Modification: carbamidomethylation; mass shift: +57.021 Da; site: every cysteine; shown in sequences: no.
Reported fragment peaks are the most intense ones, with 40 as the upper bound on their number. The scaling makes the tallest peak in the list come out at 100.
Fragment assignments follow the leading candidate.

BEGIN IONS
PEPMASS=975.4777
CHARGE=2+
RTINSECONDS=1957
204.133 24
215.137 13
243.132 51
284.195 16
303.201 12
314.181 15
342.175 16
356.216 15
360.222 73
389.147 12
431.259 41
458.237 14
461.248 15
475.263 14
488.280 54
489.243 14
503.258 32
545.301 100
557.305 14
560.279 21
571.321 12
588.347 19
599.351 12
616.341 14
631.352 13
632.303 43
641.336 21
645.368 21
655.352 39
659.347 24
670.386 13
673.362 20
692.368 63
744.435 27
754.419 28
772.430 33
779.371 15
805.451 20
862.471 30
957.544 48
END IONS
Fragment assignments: none
Peptide candidates: no confident match

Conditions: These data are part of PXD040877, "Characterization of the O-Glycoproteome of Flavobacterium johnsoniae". Sample origin: Flavobacterium johnsoniae UW101. The sample: strain: UW101; material: soluble fraction; extract: SDS-PAGE gel bands, trypsin digest. For digestion, trypsin was used. These spectra were measured on Orbitrap Fusion Lumos.